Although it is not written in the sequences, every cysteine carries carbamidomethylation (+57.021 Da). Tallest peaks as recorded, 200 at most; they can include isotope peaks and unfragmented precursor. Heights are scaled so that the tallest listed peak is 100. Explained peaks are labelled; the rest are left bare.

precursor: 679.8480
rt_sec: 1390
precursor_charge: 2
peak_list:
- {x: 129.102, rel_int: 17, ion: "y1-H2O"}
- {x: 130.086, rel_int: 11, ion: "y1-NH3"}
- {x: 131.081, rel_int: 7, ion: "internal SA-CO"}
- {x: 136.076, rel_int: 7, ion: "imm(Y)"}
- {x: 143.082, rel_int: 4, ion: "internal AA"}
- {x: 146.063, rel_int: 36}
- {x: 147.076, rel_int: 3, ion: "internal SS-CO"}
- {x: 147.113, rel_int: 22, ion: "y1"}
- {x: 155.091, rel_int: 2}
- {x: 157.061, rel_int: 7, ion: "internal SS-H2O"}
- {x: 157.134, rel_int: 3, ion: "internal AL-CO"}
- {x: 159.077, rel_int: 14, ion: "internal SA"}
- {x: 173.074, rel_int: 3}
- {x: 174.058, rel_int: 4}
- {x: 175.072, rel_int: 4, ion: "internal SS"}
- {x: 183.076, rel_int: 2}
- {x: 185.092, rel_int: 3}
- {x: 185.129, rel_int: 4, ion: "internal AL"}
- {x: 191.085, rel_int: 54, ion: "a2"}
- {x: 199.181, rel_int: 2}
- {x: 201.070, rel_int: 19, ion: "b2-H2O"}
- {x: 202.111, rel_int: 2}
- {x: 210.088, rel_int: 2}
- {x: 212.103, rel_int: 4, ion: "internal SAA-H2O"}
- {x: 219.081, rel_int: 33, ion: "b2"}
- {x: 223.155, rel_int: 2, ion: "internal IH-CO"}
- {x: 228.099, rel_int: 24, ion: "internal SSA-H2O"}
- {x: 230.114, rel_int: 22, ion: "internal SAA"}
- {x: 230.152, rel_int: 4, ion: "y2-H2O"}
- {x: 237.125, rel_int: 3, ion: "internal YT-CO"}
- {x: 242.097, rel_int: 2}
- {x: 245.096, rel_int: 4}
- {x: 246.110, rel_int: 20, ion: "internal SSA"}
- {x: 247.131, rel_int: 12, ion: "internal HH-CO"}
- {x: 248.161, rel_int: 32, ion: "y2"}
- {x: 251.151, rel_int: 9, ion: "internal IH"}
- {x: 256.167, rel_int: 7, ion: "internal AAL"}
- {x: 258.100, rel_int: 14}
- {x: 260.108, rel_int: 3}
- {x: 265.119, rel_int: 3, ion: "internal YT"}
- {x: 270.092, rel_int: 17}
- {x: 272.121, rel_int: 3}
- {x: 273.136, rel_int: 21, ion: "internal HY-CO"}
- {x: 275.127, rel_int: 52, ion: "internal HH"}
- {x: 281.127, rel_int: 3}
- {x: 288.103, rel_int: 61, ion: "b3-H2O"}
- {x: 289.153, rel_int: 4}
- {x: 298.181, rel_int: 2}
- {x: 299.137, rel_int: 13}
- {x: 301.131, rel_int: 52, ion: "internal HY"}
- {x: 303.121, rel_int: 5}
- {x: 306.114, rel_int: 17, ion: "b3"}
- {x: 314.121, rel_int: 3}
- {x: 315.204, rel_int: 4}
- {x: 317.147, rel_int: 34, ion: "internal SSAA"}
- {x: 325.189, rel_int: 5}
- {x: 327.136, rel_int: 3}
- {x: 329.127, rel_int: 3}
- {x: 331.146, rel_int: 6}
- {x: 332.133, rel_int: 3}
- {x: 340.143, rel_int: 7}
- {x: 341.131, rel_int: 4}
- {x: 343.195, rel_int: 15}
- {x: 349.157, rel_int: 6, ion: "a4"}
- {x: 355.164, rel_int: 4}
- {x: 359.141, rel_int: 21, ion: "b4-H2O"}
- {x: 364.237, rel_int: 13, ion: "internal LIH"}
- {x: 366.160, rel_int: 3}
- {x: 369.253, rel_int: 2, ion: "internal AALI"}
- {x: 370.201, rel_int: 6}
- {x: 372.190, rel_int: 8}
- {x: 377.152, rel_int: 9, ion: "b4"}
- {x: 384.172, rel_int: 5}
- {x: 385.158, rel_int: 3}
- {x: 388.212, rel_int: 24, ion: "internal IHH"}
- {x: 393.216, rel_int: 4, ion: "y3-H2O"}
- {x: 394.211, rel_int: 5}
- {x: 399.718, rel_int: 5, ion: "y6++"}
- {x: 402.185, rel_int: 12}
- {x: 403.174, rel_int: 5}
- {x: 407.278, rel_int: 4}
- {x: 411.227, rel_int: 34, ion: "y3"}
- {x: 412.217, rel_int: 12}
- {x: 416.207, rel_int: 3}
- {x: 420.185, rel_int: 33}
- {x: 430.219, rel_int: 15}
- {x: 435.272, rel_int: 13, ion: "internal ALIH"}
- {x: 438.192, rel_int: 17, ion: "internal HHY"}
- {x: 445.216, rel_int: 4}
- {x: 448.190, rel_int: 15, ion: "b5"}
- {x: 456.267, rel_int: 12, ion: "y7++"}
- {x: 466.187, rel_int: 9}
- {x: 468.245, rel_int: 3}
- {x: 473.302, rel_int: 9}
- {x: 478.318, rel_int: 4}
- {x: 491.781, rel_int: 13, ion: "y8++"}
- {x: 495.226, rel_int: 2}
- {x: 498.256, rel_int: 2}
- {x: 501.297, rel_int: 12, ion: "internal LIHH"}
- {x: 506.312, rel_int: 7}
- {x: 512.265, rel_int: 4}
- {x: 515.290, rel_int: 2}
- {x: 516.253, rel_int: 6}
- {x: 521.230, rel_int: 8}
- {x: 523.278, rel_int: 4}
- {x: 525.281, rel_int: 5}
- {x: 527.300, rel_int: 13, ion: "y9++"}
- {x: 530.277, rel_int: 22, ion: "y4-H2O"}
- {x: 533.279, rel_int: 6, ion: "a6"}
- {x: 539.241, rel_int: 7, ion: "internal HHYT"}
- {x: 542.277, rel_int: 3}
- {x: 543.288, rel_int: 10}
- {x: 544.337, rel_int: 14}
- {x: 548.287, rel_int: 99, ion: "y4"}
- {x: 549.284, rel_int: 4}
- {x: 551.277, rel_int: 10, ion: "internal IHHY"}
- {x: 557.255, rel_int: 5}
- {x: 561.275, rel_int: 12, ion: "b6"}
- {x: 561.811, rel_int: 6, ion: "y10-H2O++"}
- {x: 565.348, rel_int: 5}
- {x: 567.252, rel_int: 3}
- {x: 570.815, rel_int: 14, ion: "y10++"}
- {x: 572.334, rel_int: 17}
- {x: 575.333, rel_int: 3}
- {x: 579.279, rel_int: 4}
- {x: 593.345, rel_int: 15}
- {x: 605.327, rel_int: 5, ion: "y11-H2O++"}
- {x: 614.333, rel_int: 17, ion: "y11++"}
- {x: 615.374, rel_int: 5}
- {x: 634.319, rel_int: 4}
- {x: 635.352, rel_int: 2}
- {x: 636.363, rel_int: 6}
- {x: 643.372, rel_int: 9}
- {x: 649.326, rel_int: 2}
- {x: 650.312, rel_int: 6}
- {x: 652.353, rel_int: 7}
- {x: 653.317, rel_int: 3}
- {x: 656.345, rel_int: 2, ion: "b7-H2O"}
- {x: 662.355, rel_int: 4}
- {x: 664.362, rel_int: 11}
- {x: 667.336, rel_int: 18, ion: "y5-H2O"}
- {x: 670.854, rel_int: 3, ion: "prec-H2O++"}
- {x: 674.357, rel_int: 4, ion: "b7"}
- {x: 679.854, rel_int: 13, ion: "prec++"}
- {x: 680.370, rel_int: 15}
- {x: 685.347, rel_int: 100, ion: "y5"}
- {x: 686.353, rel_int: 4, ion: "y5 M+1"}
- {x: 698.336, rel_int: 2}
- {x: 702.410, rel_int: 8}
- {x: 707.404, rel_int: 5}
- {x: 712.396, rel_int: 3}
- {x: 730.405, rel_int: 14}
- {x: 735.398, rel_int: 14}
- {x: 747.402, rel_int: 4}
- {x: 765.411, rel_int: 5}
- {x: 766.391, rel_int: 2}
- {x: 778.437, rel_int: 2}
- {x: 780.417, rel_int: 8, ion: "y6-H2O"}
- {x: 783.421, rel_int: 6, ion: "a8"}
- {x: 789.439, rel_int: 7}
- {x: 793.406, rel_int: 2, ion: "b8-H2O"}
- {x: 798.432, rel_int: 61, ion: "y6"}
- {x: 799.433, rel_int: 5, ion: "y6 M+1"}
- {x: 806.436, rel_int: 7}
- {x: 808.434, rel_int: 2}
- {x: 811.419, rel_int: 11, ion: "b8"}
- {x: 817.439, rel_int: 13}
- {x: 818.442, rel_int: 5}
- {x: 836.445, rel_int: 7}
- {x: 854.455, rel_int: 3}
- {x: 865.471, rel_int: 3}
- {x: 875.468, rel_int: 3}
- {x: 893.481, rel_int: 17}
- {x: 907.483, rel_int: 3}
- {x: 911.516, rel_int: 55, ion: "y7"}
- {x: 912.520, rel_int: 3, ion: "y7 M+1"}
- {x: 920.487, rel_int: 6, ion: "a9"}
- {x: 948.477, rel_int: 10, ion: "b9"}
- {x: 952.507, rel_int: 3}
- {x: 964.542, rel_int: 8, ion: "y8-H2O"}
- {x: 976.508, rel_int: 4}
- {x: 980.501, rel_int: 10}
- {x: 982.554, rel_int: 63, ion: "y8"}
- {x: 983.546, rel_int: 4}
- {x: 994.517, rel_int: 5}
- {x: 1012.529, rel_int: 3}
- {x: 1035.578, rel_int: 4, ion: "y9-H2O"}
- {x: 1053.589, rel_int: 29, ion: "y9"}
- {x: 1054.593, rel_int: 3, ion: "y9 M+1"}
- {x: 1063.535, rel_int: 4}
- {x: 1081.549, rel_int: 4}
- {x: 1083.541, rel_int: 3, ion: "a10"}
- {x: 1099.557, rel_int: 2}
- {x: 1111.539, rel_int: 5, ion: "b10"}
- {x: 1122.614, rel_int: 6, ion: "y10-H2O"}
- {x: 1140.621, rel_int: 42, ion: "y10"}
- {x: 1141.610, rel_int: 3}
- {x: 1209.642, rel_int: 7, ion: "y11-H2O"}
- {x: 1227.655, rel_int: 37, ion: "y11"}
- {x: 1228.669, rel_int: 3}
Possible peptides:
1. MSSAALIHHYTK: 0.99
Modified residues: none
Intensity explained: 68%
Bond coverage: 11 of 11
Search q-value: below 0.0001
Protein match: 4-hydroxy-2-oxoglutarate aldolase, mitochondrial (Hoga1, Q9DCU9)
Protein's organism: Mus musculus

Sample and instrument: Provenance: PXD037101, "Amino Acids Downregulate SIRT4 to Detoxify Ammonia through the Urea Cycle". The sample material stems from Mus musculus. Sample details: material: liver; extract: carbamyl-lysine peptide immunoenrichment. Peptides were generated by digestion with trypsin. Tandem mass spectra were obtained on Orbitrap Fusion Lumos by means of HCD fragmentation.